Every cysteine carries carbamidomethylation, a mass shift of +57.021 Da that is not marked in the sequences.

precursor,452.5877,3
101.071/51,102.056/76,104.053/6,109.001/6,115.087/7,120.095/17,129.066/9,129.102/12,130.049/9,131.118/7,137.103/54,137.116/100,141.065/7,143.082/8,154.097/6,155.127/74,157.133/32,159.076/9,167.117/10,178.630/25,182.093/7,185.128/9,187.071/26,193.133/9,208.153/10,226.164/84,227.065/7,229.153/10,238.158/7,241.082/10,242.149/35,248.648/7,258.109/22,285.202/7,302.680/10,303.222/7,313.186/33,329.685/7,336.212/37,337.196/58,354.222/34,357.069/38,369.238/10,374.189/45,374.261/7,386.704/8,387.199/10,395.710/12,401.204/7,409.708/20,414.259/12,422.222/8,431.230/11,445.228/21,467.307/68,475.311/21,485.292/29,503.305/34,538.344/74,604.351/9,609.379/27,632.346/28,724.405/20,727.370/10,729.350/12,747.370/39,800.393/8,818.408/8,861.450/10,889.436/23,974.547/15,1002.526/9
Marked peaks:
  155.13 y1 +K[Label:13C(6)15N(2)]
  226.16 y2 +A
  354.22 y3 +Q
  467.31 y4 +L
  538.34 y5 +A
  609.38 y6 +A
  724.41 y7 +D
  303.22 b2 +R[Label:13C(6)15N(4)]K[Label:13C(6)15N(2)]
  374.26 b3 +A
  503.31 b4 +E
  632.35 b5 +E
  747.37 b6 +D
  374.19 b6^2
  818.41 b7 +A
  409.71 b7^2
  889.44 b8 +A
  445.23 b8^2
  1002.53 b9 +L
  137.12 y1-18
  208.15 y2-18
  336.21 y3-18
  337.20 y3-17
  178.63 b3-18^2
  485.29 b4-18
  729.35 b6-18
  800.39 b7-18
  475.31 a4
  604.35 a5
  861.45 a8
  115.09 internal AA-28
  143.08 internal AA
  157.13 internal AL-28
  159.08 internal DA-28
  185.13 internal AL
  187.07 internal DA
  242.15 internal LQ
  258.11 internal DAA
  313.19 internal ALQ
  101.07 immonium Q
  102.06 immonium E
Candidate: R[Label:13C(6)15N(4)]K[Label:13C(6)15N(2)]AEEDAALQAK[Label:13C(6)15N(2)] - confident
Modifications: a heavy SILAC label on R1, a heavy SILAC label on K2 and a heavy SILAC label on K12; Calculated mass: 1354.7415 Da; Error: -0.2 ppm; Backbone bonds with an ion: 10 of 11; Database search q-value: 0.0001; Protein's organism: Homo sapiens; Precursor neutral mass: 1354.741 Da; Order taken from the database: R1-K2

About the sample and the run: The material is from Homo sapiens. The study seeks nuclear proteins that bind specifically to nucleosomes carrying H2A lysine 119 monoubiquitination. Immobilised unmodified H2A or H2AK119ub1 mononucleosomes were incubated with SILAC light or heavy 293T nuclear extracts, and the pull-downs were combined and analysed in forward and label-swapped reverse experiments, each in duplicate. Experimental condition: strain: HEK293T; material: nuclear extract pull-down; extract: mononucleosome pull-down, in-gel digest; bait: H2AK119ub1 mononucleosome and unmodified H2A mononucleosome mixed. The proteins underwent trypsin digestion. The measurements used Q Exactive as the mass spectrometer and HCD for fragmentation.